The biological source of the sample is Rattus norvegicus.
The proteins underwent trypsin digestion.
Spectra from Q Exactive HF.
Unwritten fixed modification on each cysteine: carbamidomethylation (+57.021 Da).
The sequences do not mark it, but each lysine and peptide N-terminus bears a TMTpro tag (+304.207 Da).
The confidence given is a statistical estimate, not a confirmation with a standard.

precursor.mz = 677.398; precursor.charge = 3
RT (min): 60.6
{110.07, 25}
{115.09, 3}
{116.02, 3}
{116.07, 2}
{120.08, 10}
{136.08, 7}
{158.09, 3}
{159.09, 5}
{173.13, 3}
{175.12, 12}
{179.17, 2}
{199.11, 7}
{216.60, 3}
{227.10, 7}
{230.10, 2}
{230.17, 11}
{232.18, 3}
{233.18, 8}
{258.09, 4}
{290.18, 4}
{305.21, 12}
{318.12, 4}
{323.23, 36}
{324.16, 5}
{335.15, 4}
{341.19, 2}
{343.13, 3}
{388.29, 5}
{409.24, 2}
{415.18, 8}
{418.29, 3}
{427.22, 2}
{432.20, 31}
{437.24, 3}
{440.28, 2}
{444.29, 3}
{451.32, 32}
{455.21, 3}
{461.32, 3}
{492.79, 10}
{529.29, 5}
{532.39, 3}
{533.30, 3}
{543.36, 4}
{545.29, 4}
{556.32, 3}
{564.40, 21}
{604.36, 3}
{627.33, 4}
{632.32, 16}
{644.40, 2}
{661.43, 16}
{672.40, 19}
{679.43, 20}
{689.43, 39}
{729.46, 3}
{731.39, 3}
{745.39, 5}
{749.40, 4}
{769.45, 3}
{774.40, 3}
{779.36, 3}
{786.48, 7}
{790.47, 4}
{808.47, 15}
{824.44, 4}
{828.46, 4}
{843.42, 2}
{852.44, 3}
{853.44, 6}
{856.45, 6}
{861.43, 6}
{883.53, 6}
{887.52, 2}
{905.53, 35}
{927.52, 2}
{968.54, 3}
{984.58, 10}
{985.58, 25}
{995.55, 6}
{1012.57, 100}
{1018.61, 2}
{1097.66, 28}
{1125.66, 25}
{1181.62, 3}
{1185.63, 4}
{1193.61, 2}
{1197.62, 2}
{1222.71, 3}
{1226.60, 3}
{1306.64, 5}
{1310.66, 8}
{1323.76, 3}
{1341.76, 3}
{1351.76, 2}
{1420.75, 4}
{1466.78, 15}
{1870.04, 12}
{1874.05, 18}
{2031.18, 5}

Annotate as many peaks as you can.
451.32  y(1)
564.40  y(2)
679.43  y(3)
808.47  y(4)
905.53  y(5)
1018.61  y(6)
1341.76  y(9)
461.32  b(1)
689.43  b(3)
786.48  b(4)
883.53  b(5)
1012.57  b(6)
1125.66  b(7)
1222.71  b(8)
1351.76  b(9)
1466.78  b(10)
790.47  y(4)-H2O
887.52  y(5)-H2O
543.36  b(2)-NH3
672.40  b(3)-NH3
769.45  b(4)-NH3
995.55  b(6)-NH3
532.39  a(2)
661.43  a(3)
984.58  a(6)
1097.66  a(7)
1323.76  a(9)
199.11  EP-CO internal
227.10  EP internal
324.16  EPP internal
437.24  PPEL internal
455.21  LPED internal
305.21  whole tag

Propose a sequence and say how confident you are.
RVEPPELPEDLK, 99%